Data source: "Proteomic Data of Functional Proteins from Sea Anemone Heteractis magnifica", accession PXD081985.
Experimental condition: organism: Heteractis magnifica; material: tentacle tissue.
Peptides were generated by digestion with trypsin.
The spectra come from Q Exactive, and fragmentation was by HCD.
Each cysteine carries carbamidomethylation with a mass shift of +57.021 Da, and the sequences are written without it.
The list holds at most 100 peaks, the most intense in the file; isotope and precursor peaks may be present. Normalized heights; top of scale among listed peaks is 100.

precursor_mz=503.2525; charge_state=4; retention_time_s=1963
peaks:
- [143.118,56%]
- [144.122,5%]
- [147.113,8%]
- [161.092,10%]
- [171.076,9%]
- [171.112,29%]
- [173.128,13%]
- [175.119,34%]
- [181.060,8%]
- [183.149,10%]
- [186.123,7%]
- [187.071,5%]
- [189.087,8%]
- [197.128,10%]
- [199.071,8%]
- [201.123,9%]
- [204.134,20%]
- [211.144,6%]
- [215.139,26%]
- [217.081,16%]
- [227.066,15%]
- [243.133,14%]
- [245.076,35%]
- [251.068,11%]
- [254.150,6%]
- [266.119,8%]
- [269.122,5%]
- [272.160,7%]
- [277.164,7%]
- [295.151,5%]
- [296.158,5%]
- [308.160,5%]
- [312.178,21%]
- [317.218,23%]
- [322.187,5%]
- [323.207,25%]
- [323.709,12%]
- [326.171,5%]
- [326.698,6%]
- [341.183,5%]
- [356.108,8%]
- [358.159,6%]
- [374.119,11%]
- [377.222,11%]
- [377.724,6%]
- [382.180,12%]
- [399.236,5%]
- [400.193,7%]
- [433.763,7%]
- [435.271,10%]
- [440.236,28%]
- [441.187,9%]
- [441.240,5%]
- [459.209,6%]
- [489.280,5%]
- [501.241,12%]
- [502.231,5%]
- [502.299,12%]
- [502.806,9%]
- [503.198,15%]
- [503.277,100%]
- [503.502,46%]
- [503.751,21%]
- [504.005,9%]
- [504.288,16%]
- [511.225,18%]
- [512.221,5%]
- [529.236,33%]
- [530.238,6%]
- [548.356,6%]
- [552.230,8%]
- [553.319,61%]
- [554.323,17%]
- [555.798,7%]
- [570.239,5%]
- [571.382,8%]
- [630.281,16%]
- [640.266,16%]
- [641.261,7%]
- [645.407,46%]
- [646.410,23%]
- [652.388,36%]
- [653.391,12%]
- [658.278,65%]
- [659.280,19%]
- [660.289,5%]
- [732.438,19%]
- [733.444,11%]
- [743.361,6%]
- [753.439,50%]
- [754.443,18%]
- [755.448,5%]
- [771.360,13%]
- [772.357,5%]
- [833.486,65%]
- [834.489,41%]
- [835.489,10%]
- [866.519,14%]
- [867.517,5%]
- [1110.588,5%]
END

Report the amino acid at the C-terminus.
Arginine (R)

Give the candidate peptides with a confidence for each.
{"ERNEELEDELTVLQHR": "high"}

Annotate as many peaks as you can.
  173.128 internal TV-CO
  175.119 y(1)
  197.128 internal LT-H2O
  201.123 internal TV
  215.139 internal LT
  217.081 internal ED-CO
  227.066 internal ED-H2O
  243.133 internal EL
  245.076 internal ED
  269.122 b(2)-NH3
  277.164 y(4)++
  295.151 y(2)-NH3
  312.178 y(2)
  326.698 y(5)++
  356.108 internal EDE-H2O
  358.159 internal LED
  374.119 internal EDE
  377.222 y(6)++
  377.724 y(6)++ 13C
  382.180 b(3)-H2O
  400.193 b(3)
  433.763 y(7)++
  440.236 y(3)
  441.240 y(3) 13C
  459.209 internal DELT
  489.280 y(8)-H2O++
  501.241 a(4)
  511.225 b(4)-H2O
  529.236 b(4)
  530.238 b(4) 13C
  553.319 y(4)
  554.323 y(4) 13C
  555.798 y(9)++
  630.281 a(5)
  640.266 b(5)-H2O
  652.388 y(5)
  653.391 y(5) 13C
  658.278 b(5)
  659.280 b(5) 13C
  660.289 b(5) 13C2
  753.439 y(6)
  754.443 y(6) 13C
  755.448 y(6) 13C2
  771.360 b(6)
  772.357 b(6) 13C
  866.519 y(7)
  867.517 y(7) 13C
  1110.588 y(9)

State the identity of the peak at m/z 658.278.
For m/z 658.278, the assignment is b(5): the first 5 residues (ERNEE), charge 1+.